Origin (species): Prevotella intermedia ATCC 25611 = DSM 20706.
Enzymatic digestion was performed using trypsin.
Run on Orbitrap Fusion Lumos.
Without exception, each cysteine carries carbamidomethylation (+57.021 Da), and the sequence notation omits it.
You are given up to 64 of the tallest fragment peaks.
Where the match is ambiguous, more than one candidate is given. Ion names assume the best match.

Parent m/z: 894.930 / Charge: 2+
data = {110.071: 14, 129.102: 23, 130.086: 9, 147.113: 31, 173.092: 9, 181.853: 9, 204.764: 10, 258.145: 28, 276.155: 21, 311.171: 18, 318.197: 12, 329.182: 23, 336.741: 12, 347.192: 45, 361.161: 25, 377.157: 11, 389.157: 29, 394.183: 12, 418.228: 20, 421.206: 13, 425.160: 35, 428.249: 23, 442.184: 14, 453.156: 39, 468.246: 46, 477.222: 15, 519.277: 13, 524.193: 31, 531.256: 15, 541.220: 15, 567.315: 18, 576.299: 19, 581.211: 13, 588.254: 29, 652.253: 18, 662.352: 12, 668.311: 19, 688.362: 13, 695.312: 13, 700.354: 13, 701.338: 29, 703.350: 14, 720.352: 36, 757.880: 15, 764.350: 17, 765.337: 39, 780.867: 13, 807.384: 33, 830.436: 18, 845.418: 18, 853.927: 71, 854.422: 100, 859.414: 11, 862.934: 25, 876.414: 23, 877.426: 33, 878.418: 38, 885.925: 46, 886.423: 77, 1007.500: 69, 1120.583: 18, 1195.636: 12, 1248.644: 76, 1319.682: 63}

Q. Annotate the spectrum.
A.
147.11: y1
276.16: y2
347.19: y3
418.23: y4
519.28: y5
576.30: y6
720.35: y8
807.38: y9
1007.50: y11
1120.58: y12
1248.64: y14
1319.68: y15
541.22: b5
129.10: y1-H2O
130.09: y1-NH3
258.15: y2-H2O
329.18: y3-H2O
876.41: y10-H2O
453.16: b4-NH3
477.22: b5-CH4SO
524.19: b5-NH3
581.21: b6-NH3
652.25: b7-NH3
764.35: b8-H2O
765.34: b8-NH3
878.42: b9-NH3
862.93: prec-CH4SO++
885.93: prec-H2O++
886.42: prec-NH3++
173.09: internal TA
110.07: imm(H)

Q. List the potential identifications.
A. QM(ox)GHAGAIISSGSGTAAEK
Confidence: 0.99
Could also be: none close